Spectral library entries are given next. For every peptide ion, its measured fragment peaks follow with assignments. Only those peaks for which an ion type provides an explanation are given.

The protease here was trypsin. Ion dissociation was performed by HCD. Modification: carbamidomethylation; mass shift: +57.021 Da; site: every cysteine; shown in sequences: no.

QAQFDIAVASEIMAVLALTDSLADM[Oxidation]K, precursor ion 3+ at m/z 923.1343
102.055[27] Imm-E
104.053[24] Imm-M
120.081[36] Imm-F
129.102[36] y1-H2O
130.086[11] y1-NH3
147.113[33] y1
171.113[8] AV internal
199.072[25] SE-H2O internal
200.103[23] b2
201.123[11] SL internal
203.085[10] MA internal
215.139[9] LT internal
217.082[11] SE internal
217.135[9] IM-CO internal
230.150[14] y2-CH4SO
245.132[9] IM internal
270.109[28] ASE-H2O internal
284.197[15] IAV internal
288.119[8] ASE internal
294.149[83] y2
311.136[51] b3-NH3
316.170[8] IMA internal
328.162[12] b3
330.166[9] SEI internal
345.177[30] y3-CH4SO
391.163[12] y3-H2O
401.203[13] ASEI internal
409.175[55] y3
416.213[26] y4-CH4SO
458.202[13] b4-NH3
480.213[75] y4
573.230[32] b5-NH3
590.258[11] b5
593.294[24] y5
616.331[30] y6-CH4SO
680.328[54] y6
685.333[8] b6-H2O
686.319[30] b6-NH3
703.343[64] b6
731.356[23] y7-CH4SO
756.370[11] b7-H2O
757.354[45] b7-NH3
774.376[38] b7
795.354[65] y7
832.406[59] y8-CH4SO
856.423[24] b8-NH3
873.449[65] b8
896.400[76] y8
926.468[8] b9-H2O
927.464[12] b9-NH3
944.480[34] b9
945.483[70] y9-CH4SO
1009.489[86] y9
1013.504[14] b10-H2O
1016.527[61] y10-CH4SO
1080.522[100] y10
1129.607[33] y11-CH4SO
1142.554[51] b11-H2O
1160.557[43] b11
1193.609[62] y11
1228.679[11] y12-CH4SO
1273.643[28] b12
1292.677[9] y12
Confidence: near certain

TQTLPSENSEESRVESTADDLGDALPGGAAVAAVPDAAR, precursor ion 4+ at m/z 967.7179
155.082[8] PG internal
175.119[7] y1
187.144[3] TL-CO internal
212.103[29] b2-H2O
215.139[3] TL internal
230.114[37] b2
257.124[3] GGAA internal
265.141[3] y5²⁺
283.140[42] PGGA internal
284.124[4] PDA internal
286.139[5] DLG internal
313.151[30] b3-H2O
314.135[4] b3-NH3
317.194[25] y3
325.190[4] LPGG internal
331.162[29] b3
354.178[56] PGGAA internal
357.177[3] LGDA internal
416.251[4] a4
426.235[33] b4-H2O
444.245[12] b4
453.246[23] PGGAAV internal
512.247[6] y5-NH3
529.274[71] y5
611.831[37] y14²⁺
668.373[3] y15²⁺
699.379[58] y7
770.416[77] y8
844.394[4] b15²⁺
844.895[5] b15²⁺ 13C
869.485[38] y9
940.523[22] y10
1011.558[5] y11
1068.583[7] y12
1080.469[5] b20-NH3²⁺
1088.976[12] b20²⁺
1125.606[8] y13
1145.519[3] b21²⁺
1222.656[100] y14
1231.541[4] b23²⁺
1258.062[6] b24-H2O²⁺
1267.062[7] b24²⁺
1315.102[8] b25-NH3²⁺
1323.601[5] b25²⁺
Confidence: near certain

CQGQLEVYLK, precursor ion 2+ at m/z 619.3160
129.102[54] y1-H2O
130.087[44] y1-NH3
133.043[100] a1
136.076[68] Imm-Y
147.113[80] y1
158.092[4] QG-CO internal
186.087[28] QG internal
201.123[4] EV-CO internal
211.107[4] EV-H2O internal
225.124[4] LE-H2O internal
229.118[9] EV internal
235.144[7] VY-CO internal
242.186[11] y2-H2O
243.134[25] LE internal
249.160[17] YL-CO internal
260.197[63] y2
261.101[4] a2
263.139[14] VY internal
271.086[11] b2-H2O
272.070[47] b2-NH3
277.155[10] YL internal
289.097[61] b2
299.172[18] GQL internal
314.146[4] QGQ internal
329.093[15] b3-NH3
342.203[21] LEV internal
346.118[32] b3
371.193[4] QLE internal
374.170[4] EVY-H2O internal
392.183[15] EVY internal
423.260[78] y3
428.213[13] GQLE internal
456.166[8] b4-H2O
457.150[12] b4-NH3
474.176[10] b4
505.265[5] LEVY internal
522.329[47] y4
570.236[5] b5-NH3
610.311[4] p-H2O²⁺
633.362[4] y5-H2O
651.371[32] y5
698.293[8] b6-H2O
699.283[9] b6-NH3
716.304[5] b6
764.454[43] y6
797.358[9] b7-H2O
798.347[5] b7-NH3
875.489[5] y7-NH3
892.513[10] y7
932.514[4] y8-NH3
949.535[71] y8
1060.561[16] y9-NH3
Confidence: near certain

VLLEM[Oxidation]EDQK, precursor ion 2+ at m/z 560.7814
101.071[6] Imm-Q
102.055[5] Imm-E
129.103[100] y1-H2O
130.087[23] y1-NH3
147.113[40] y1
185.165[98] a2
213.160[53] b2
257.161[6] y2-H2O
258.145[27] y2-NH3
275.172[15] y2
390.198[5] y3
602.277[6] y5-CH4SO
666.276[18] y5
731.320[9] y6-CH4SO
795.319[25] y6
844.404[41] y7-CH4SO
908.403[41] y7
1021.482[6] y8
Confidence: near certain

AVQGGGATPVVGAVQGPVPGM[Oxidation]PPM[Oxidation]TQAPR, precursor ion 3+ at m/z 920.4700
101.071[9] Imm-Q
127.087[8] GP-CO internal
143.118[11] a2
155.082[33] GP internal
169.134[28] PV-CO internal
171.113[11] b2
175.119[5] y1
186.088[9] QG internal
197.129[9] PV internal
228.134[18] VQ internal
243.109[4] QGG internal
254.150[9] GPV internal
272.172[23] y2
283.140[4] QGP internal
285.155[7] VQG internal
296.197[7] PVV internal
299.171[12] b3
302.117[65] PGM[Oxidation] internal
343.209[19] y3
353.218[5] PVVG internal
356.193[9] b4
382.208[7] VQGP internal
408.704[6] y7²⁺
413.215[11] b5
424.255[13] PVVGA internal
425.233[17] y8-CH4SO²⁺
457.232[46] y8²⁺
470.236[4] b6
523.324[13] PVVGAV internal
530.748[4] y9²⁺
541.275[11] b7
572.314[6] y5
575.788[30] y11-CH4SO²⁺
607.787[62] y11²⁺
624.314[14] b8-H2O
642.322[27] b8
734.356[5] y14²⁺
734.856[5] y14²⁺ 13C
816.405[9] y7
820.431[7] b10-H2O
838.442[14] b10
849.458[59] y8-CH4SO
913.456[100] y8
937.514[16] b11
976.517[4] b12-H2O
994.532[11] b12
1047.556[5] b13-H2O
1053.510[6] y10-CH4SO
1065.571[15] b13
1150.569[72] y11-CH4SO
1164.640[10] b14
1214.566[66] y11
1292.694[6] b15
1346.688[10] y13-CH4SO
1349.712[8] b16
1403.711[12] y14-CH4SO
1410.685[10] y13
1467.706[9] y14
Confidence: near certain

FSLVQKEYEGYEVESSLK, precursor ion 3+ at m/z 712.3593
101.072[4] Imm-Q
102.055[5] Imm-E
120.081[100] Imm-F
129.103[40] y1-H2O
130.086[9] y1-NH3
136.076[82] Imm-Y
147.113[19] y1
173.129[11] SL-CO internal
183.113[8] SL-H2O internal
185.165[17] LV-CO internal
201.124[18] SL internal
207.113[42] a2
211.108[4] EV-H2O internal
213.160[9] LV internal
217.097[13] b2-H2O
228.135[19] VQ internal
229.118[4] EV internal
235.108[24] b2
257.161[9] QK internal
260.198[11] y2
265.118[5] EY-CO internal
293.113[8] EY internal
300.192[4] SLV internal
330.181[33] b3-H2O
347.229[12] y3
348.192[10] b3
350.135[9] YEG internal
386.204[5] QKE internal
434.262[24] y4
447.262[7] b4
449.202[4] GYEV internal
485.273[4] VQKE internal
545.294[4] y5-H2O
563.304[31] y5
662.373[36] y6
773.409[5] y7-H2O
780.877[10] y13²⁺
791.415[38] y7
832.461[5] b7
835.898[7] y14-H2O²⁺
836.393[9] y14-NH3²⁺
836.896[11] y14-NH3²⁺ 13C
954.477[9] y8
1011.501[32] y9
1140.544[12] y10
1181.582[4] b10
1303.611[16] y11
1432.646[11] y12
Confidence: near certain